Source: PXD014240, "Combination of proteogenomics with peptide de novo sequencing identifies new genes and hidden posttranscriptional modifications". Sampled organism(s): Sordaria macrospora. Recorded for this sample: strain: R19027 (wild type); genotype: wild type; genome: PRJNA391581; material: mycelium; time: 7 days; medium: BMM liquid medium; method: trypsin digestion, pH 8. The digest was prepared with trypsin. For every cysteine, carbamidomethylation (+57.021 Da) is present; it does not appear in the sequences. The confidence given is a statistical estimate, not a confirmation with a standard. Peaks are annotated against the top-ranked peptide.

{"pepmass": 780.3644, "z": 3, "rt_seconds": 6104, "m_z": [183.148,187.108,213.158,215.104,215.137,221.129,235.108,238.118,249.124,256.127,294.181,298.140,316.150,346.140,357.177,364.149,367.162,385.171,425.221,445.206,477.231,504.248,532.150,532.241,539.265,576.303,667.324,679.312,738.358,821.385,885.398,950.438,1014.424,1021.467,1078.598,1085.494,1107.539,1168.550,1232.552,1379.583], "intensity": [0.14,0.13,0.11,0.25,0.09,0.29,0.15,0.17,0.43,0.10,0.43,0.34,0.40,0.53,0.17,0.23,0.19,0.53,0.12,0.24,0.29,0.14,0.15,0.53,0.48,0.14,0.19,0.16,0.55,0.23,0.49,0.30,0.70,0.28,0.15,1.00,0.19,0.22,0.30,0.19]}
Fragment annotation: y8+ = 1014.424 | y6+ = 738.358 | internal PGTE = 385.171 | internal PGTEF = 532.241 | internal DTF-H2O = 346.140 | y7+ = 885.398 | y4+ = 539.265 | internal TF = 249.124 | y2+ = 294.181 | b3+ = 316.150 | b3-H2O+ = 298.140 | y10+ = 1232.552 | y8-CH4SO+ = 950.438 | internal DTFL = 477.231 | internal TF-CO = 221.129 | b2+ = 215.104 | b4-H2O+ = 445.206 | internal DTF = 364.149 | y10-CH4SO+ = 1168.550 | y5+ = 667.324 | b10+ = 1107.539 | internal PGT-H2O = 238.118 | internal PGTEFF = 679.312 | b5+ = 576.303 | a2+ = 187.108 | y3+ = 425.221 | internal PGT = 256.127
Best match: VDTFLPGTEFFAEM[+15.9949]AQNMFK
P(correct): 99%
Could also be: none in contention
Mods: oxidation on M14; Molecular formula: C107H155N23O32S2; Mass error: +2.7 ppm; Backbone bonds with an ion: 11 of 19; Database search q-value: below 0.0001; Protein match: Amine oxidase domain-containing protein (SMACR_02745, A0A8S8ZZT3); Location: 332-351; Order not fixed by the main ion series: V1-D2, F4-L5, P6-F10, F11-A12, F19-K20